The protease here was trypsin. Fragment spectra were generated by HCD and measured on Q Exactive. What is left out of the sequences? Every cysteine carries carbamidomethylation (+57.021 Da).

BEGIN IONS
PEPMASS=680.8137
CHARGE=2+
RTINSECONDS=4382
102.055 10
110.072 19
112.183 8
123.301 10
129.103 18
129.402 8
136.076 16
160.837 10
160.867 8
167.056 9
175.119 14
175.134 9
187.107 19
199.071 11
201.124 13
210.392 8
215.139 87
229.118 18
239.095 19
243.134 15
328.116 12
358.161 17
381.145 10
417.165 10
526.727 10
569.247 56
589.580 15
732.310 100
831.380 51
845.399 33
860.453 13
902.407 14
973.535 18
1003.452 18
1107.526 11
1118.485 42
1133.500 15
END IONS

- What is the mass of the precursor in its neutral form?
  Subtract 1.00728 from the m/z and multiply the result by 2: 1359.613 Da.

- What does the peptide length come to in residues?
  11 amino acid residues.

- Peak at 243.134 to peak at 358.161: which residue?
  The residue matching the gap of 115.027 is aspartate (D), residue mass 115.027.

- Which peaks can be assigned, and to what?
  175.119	y1
569.247	y4
732.310	y5
831.380	y6
902.407	y7
1003.452	y8
1118.485	y9
243.134	b2
358.161	b3
215.139	a2
102.055	imm. E
136.076	imm. Y

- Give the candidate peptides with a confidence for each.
  LEDTAVYYCAR
Confidence in the match: 0.99

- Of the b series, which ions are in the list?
  b2 and b3.

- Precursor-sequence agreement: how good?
  The m/z should be 680.8137 in theory, so the error is 0.0 ppm.

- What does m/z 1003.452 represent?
  m/z 1003.452 is due to y8, that is, the last 8 residues (TAVYYCAR), charge 1+.